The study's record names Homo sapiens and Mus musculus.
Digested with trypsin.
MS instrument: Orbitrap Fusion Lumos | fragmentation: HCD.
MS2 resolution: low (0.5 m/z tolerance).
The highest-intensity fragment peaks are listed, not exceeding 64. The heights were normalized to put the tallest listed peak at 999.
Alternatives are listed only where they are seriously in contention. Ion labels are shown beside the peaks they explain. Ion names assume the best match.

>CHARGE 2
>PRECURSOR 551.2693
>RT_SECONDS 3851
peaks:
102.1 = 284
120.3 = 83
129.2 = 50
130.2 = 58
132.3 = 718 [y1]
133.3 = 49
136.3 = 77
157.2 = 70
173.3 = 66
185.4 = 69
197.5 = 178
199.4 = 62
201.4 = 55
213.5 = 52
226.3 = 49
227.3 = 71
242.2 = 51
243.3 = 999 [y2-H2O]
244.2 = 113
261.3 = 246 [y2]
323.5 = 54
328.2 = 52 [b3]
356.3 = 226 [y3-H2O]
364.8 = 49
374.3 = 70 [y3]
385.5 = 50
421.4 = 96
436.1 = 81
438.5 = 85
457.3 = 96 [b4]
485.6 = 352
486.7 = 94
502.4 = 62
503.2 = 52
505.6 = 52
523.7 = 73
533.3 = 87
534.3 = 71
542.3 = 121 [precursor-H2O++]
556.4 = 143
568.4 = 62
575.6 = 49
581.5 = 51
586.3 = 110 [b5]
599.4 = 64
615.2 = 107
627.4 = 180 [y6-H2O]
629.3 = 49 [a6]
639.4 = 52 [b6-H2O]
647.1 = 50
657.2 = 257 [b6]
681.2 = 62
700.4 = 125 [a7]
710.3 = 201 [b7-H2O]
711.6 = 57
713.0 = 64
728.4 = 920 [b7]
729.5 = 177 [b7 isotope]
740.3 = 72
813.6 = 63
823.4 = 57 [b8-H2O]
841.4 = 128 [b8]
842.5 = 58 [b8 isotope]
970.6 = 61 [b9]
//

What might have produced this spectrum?
TPEEEAALEL 0.99

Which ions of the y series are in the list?
y1, y2 and y3.

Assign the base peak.
The peak at m/z 243.3 is the ion y2-H2O, which here means the last 2 residues (EL), charge 1+ after loss of water.